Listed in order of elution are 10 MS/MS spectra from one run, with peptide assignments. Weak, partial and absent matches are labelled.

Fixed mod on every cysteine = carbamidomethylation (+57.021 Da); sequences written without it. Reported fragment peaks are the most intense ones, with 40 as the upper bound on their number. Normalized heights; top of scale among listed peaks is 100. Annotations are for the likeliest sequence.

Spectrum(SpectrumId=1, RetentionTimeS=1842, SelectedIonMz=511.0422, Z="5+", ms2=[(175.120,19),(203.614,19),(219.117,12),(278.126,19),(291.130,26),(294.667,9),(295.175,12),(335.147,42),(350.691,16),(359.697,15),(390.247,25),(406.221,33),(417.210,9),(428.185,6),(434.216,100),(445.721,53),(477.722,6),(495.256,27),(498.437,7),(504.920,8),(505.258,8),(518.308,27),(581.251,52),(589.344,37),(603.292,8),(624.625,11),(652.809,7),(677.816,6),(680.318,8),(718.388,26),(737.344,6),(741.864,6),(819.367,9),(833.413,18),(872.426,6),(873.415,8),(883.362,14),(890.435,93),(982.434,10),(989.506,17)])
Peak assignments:
  175.120 y1 +R
  390.247 y3 +SK
  518.308 y4 +Q
  589.344 y5 +A
  295.175 y5(2+)
  718.388 y6 +E
  359.697 y6(2+)
  833.413 y7 +D
  417.210 y7(2+)
  890.435 y8 +G
  445.721 y8(2+)
  989.506 y9 +V
  495.256 y9(2+)
  677.816 y12(2+) +DSY
  741.864 y13(2+) +K
  624.625 y17(3+)
  581.251 b5
  291.130 b5(2+)
  680.318 b6 +V
  737.344 b7 +G
  350.691 y6-H2O(2+)
  872.426 y8-H2O
  873.415 y8-NH3
Candidate: (+27.99)-HQGVMVGM(+15.99)GQKDSYVGDEAQSKR
Conf.: 85%
Competing matches: none found
Modified residues: formylation on the N-terminus and oxidation on M8
Precursor error: +6.1 ppm
Backbone bonds with an ion: 13 of 22
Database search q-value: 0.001

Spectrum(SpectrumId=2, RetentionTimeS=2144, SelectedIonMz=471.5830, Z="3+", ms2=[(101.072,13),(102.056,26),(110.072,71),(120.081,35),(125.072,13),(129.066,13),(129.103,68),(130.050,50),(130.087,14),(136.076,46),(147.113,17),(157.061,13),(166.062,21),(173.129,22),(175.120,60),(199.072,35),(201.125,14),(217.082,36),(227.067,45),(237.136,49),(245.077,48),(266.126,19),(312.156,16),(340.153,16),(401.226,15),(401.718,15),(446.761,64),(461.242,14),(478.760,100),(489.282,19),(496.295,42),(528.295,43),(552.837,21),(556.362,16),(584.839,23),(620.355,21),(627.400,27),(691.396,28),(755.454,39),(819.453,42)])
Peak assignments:
  175.120 y1 +R
  620.355 y5
  691.396 y6 +A
  819.453 y7 +Q
  478.760 y8(2+) +H
  528.295 y9(2+) +V
  584.839 y10(2+) +I
  245.077 b2 +(+42.01)-DS
  556.362 y5-CH4SO
  627.400 y6-CH4SO
  755.454 y7-CH4SO
  401.718 y7-NH3(2+)
  446.761 y8-CH4SO(2+)
  496.295 y9-CH4SO(2+)
  552.837 y10-CH4SO(2+)
  227.067 b2-H2O
  340.153 b3-H2O
  130.050 a1
  217.082 a2
  129.066 internal-AG
  173.129 internal-SI-CO
  201.125 internal-SI
  237.136 internal-VH
  266.126 internal-HQ
  101.072 Q immonium
  110.072 H immonium
Candidate: (+42.01)-DSIVHQAGM(+15.99)LKR
Conf.: 75%
Competing matches: none found

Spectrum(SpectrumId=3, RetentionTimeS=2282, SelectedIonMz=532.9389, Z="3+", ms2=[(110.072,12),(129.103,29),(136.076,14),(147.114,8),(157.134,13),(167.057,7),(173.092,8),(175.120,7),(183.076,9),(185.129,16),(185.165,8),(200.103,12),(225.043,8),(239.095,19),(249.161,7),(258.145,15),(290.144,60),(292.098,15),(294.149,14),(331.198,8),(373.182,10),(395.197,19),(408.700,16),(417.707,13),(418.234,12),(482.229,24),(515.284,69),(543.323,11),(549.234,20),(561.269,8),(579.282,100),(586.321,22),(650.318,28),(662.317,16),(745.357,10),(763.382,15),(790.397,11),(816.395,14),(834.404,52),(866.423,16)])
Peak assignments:
  147.114 y1 +K
  294.149 y2 +M(+15.99)
  395.197 y3 +T
  482.229 y4 +S
  579.282 y5 +P
  290.144 y5(2+)
  650.318 y6 +A
  292.098 b2 +M(+31.99)Q
  549.234 b4 +KE
  662.317 b5 +I
  834.404 b7 +TA
  417.707 b7(2+)
  129.103 y1-H2O
  331.198 y3-CH4SO
  515.284 y5-CH4SO
  561.269 y5-H2O
  258.145 y5-CH4SO(2+)
  586.321 y6-CH4SO
  745.357 b6-H2O
  373.182 b6-H2O(2+)
  816.395 b7-H2O
  408.700 b7-H2O(2+)
  157.134 internal-AL-CO
  173.092 internal-TA
  185.129 internal-AL
Candidate: M(+31.99)QKEITALAPSTM(+15.99)K
Conf.: 90%
Competing matches: none found
Modified residues: dioxidation on M1 and oxidation on M13
Precursor error: +3.1 ppm
Backbone bonds with an ion: 10 of 13
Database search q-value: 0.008

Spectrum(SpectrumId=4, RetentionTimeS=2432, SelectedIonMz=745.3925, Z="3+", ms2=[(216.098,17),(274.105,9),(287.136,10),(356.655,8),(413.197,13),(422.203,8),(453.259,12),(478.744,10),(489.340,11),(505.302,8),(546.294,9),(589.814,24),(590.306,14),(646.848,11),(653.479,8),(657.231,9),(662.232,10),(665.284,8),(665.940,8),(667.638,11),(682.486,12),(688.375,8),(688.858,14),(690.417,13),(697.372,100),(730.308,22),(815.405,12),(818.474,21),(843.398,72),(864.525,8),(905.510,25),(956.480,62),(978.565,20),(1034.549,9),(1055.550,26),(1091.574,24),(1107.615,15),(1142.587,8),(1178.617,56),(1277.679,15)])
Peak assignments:
  505.302 y5
  690.417 y7 +GK
  818.474 y9 +GA
  905.510 y10 +S
  453.259 y10(2+)
  1034.549 y11 +E
  1091.574 y12 +G
  546.294 y12(2+)
  1178.617 y13 +S
  589.814 y13(2+)
  1277.679 y14 +V
  730.308 b6
  843.398 b7 +I
  422.203 b7(2+)
  956.480 b8 +I
  478.744 b8(2+)
  1055.550 b9 +V
  1142.587 b10 +S
  356.655 b6-H2O(2+)
  413.197 b7-H2O(2+)
  815.405 a7
  216.098 internal-QS
  274.105 internal-SGE
Candidate: DERNQSIIVSGESGAGKTVSAK with an M+1 precursor
Conf.: 90%
Competing matches: none found
Modified residues: none
Backbone bonds with an ion: 10 of 21
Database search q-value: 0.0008

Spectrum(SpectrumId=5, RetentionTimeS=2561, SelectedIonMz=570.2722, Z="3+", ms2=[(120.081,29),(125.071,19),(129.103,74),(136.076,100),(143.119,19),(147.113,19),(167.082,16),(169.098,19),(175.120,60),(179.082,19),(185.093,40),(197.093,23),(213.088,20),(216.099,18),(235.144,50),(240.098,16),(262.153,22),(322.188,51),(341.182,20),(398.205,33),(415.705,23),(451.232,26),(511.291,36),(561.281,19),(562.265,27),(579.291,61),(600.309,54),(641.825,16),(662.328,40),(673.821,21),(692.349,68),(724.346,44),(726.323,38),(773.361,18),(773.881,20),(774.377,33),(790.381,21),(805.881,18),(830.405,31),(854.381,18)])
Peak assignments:
  175.120 y1 +R
  322.188 y2 +F
  451.232 y3 +E
  579.291 y4 +Q
  726.323 y5 +M(+15.99)
  854.381 y6 +Q
  213.088 b2 +(+26.02)-DA
  341.182 b3 +K
  398.205 b4 +G
  511.291 b5 +I
  561.281 y4-H2O
  562.265 y4-NH3
  662.328 y5-CH4SO
  185.093 a2
  120.081 F immonium
Candidate: (+26.02)-DAKGISQEQM(+15.99)QEFR
Conf.: 90%
Competing matches: none found
Modified residues: an acetaldehyde adduct on the N-terminus and oxidation on M10
Precursor error: +3.6 ppm
Backbone bonds with an ion: 10 of 13
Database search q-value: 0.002

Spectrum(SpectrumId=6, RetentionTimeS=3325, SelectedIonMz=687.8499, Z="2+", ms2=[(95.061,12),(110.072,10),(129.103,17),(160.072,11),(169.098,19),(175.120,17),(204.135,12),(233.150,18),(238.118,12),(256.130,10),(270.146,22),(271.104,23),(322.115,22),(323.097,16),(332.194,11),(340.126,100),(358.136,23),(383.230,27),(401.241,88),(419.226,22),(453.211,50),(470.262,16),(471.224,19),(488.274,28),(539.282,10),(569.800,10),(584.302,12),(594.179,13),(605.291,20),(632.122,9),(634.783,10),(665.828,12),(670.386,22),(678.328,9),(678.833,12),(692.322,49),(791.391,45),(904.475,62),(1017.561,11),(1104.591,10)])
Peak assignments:
  204.135 y2 +GK
  332.194 y4 +GA
  419.226 y5 +S
  605.291 y7 +GE
  692.322 y8 +S
  791.391 y9 +V
  904.475 y10 +I
  1017.561 y11 +I
  1104.591 y12 +S
  271.104 b2 +(+27.99)-NQ
  358.136 b3 +S
  471.224 b4 +I
  584.302 b5 +I
  129.103 y1-H2O
  340.126 b3-H2O
  453.211 b4-H2O
Candidate: (+27.99)-NQSIIVSGESGAGK
Conf.: 90%
Competing matches: none found
Modified residues: formylation on the N-terminus
Precursor error: +4.8 ppm
Backbone bonds with an ion: 9 of 13
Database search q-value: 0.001

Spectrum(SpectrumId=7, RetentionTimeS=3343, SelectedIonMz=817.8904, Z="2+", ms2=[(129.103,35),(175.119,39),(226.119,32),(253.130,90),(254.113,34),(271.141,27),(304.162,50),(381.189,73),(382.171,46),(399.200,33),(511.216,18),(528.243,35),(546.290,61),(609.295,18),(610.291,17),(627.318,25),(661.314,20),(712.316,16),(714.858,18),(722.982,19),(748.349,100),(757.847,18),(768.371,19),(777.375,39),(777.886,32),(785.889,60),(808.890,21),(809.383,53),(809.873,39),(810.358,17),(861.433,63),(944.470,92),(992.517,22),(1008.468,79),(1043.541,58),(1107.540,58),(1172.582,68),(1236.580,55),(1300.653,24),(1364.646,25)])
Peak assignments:
  175.119 y1 +R
  304.162 y2 +E
  546.290 y4 +LE
  661.314 y5 +D
  748.349 y6 +S
  861.433 y7 +I
  1008.468 y8 +M(+15.99)
  1107.540 y9 +V
  1236.580 y10 +E
  1364.646 y11 +Q
  271.141 b2 +(+27.99)-NK
  399.200 b3 +Q
  528.243 b4 +E
  627.318 b5 +V
  944.470 y8-CH4SO
  1043.541 y9-CH4SO
  1172.582 y10-CH4SO
  253.130 b2-H2O
  254.113 b2-NH3
  381.189 b3-H2O
  382.171 b3-NH3
  511.216 b4-NH3
  609.295 b5-H2O
  610.291 b5-NH3
  785.889 prec-CH4SO(2+)
  808.890 prec-H2O(2+)
  809.383 prec-NH3(2+)
Candidate: (+27.99)-NKQEVM(+15.99)ISDLEER
Conf.: 90%
Competing matches: none found
Modified residues: formylation on the N-terminus and oxidation on M6
Precursor error: +2.7 ppm
Backbone bonds with an ion: 10 of 12
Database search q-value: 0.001

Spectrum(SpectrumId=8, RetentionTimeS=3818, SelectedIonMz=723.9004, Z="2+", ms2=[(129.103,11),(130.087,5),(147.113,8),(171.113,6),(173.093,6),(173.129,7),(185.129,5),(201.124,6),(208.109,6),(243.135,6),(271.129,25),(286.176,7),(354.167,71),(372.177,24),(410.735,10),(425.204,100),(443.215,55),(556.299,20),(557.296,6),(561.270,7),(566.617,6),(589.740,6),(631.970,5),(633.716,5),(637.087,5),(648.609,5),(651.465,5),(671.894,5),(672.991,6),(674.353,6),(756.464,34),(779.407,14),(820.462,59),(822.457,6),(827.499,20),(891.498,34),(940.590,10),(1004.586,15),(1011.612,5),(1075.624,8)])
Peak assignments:
  147.113 y1 +K
  820.462 y7
  410.735 y7(2+)
  891.498 y8 +A
  1004.586 y9 +L
  1075.624 y10 +A
  271.129 b2 +(+27.99)-EI
  372.177 b3 +T
  443.215 b4 +A
  556.299 b5 +L
  129.103 y1-H2O
  130.087 y1-NH3
  756.464 y7-CH4SO
  827.499 y8-CH4SO
  940.590 y9-CH4SO
  354.167 b3-H2O
  425.204 b4-H2O
  243.135 a2
  173.093 internal-TA
  185.129 internal-AL
  286.176 internal-ITA
  561.270 internal-PSTM(+15.99)K
  674.353 internal-PSTM(+15.99)KI
Candidate: (+27.99)-EITALAPSTM(+15.99)KIK
Conf.: 80%
Competing matches: (+27.99)-EITALAP(+15.99)STMKIK (5%)

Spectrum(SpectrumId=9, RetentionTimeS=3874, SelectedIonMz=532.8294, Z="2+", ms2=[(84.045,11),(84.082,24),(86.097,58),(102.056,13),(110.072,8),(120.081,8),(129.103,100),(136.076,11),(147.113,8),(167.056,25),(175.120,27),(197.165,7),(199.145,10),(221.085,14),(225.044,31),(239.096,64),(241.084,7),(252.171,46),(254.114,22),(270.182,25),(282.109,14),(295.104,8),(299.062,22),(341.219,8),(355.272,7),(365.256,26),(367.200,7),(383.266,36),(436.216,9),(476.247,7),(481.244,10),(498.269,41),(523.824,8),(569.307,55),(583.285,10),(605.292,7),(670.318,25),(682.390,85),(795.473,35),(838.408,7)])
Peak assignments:
  175.120 y1 +R
  498.269 y4 +PPE
  569.307 y5 +A
  682.390 y6 +I
  795.473 y7 +I
  270.182 b2 +(+27.99)-IK
  383.266 b3 +I
  481.244 y4-NH3
  252.171 b2-H2O
  365.256 b3-H2O
  355.272 a3
  523.824 prec-H2O(2+)
  84.045 E-H2O immonium
  84.082 K-NH3 immonium
  86.097 L/I immonium
  102.056 E immonium
Candidate: (+27.99)-IKIIAPPER
Conf.: 80%
Competing matches: IK(+27.99)IIAPPER (5%)

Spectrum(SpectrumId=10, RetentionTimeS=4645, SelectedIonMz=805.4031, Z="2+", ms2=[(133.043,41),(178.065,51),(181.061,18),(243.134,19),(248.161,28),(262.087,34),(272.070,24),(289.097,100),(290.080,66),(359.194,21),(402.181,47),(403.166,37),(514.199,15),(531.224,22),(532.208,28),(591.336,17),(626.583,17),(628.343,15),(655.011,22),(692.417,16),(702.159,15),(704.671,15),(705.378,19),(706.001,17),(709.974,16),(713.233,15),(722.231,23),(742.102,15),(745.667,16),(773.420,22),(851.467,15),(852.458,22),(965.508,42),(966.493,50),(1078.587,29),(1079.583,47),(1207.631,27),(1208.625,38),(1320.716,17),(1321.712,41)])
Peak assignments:
  248.161 y2 +TK
  591.336 y5 +TLQ(+0.98)
  705.378 y6 +N
  852.458 y7 +F
  966.493 y8 +N
  1079.583 y9 +I
  1208.625 y10 +E
  1321.712 y11 +L
  289.097 b2 +CQ
  402.181 b3 +L
  531.224 b4 +E
  359.194 y3-H2O
  272.070 b2-NH3
  514.199 b4-NH3
  133.043 a1
  243.134 internal-LE
Candidate: CQLEINFNTLQ(+0.98)TK
Conf.: 90%
Competing matches: none found
Modified residues: deamidation on Q11
Precursor error: +6.1 ppm
Backbone bonds with an ion: 8 of 12
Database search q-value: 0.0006

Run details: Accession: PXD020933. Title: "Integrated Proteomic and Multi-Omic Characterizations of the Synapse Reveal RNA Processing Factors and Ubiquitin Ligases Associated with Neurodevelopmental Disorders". The study covers Homo sapiens and Mus musculus. Recorded for this sample: material: cortex; genotype: wild type; treatment: immunoprecipitation with anti-CUL3; time: adult; extract: immunoprecipitate. Proteins were cut into peptides with trypsin. Instrument: Q Exactive, HCD.